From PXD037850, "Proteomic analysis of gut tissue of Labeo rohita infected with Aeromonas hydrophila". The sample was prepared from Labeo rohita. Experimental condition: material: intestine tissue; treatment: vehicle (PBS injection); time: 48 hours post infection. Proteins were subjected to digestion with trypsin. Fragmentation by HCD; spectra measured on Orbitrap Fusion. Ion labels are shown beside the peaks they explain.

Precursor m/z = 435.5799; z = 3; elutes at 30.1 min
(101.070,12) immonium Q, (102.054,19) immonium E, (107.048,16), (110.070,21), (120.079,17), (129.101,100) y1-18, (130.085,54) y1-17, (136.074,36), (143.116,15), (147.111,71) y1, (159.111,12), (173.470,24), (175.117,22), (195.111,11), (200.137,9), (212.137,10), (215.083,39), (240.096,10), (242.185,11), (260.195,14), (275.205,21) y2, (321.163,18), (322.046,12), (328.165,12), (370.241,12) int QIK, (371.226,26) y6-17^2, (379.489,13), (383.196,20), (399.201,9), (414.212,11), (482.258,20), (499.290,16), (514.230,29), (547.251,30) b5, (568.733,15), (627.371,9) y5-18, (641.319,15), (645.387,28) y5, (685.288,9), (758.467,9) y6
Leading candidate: KMESALEQIKK (90%)
Formula: C56H101N15O18S | Precursor mass error: +0.7 ppm | Cleavages seen: 4 of 10 | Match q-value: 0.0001 | Protein: Transaldolase (H4Q32_014127, A0ABQ8LT06) | Residues: 10-20 | Taxon: Labeo rohita | Measured neutral mass: 1303.718 Da